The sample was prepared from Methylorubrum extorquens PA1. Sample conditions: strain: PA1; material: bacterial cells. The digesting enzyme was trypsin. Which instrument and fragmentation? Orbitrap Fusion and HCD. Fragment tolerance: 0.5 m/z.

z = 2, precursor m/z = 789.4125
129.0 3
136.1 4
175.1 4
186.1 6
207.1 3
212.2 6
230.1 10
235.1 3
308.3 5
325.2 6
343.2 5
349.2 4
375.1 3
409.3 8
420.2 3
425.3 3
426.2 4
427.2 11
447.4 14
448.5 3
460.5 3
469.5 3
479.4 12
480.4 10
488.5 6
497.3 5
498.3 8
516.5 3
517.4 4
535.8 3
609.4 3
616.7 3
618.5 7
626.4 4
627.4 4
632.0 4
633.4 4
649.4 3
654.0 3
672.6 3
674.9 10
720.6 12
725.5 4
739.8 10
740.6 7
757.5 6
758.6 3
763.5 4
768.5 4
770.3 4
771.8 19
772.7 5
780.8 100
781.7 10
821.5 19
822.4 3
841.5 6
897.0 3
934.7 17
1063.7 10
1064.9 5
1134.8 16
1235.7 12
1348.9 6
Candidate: QTLTAEITSADGSKR
Confidence: confident
Molecular formula: C64H112N20O26
Intensity explained: 59%
Cleavages seen: 10 of 14
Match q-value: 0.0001
Measured neutral mass: 1576.810 Da
Residues the ladder does not order: A10-D11, G12-R15
What each peak is: {"212.2": "b2-H2O", "343.2": "b3", "427.2": "b4-NH3", "447.4": "y4", "448.5": "y4 M+1", "498.3": "b5-NH3", "618.5": "y12++", "626.4": "b6-H2O", "627.4": "b6-NH3", "633.4": "y6", "674.9": "y13++", "720.6": "y7", "725.5": "y14++", "757.5": "b7", "758.6": "b7 M+1", "780.8": "parent-H2O++", "821.5": "y8", "822.4": "y8 M+1", "841.5": "b8-NH3", "934.7": "y9", "1063.7": "y10", "1064.9": "y10 M+1", "1134.8": "y11", "1235.7": "y12", "1348.9": "y13"}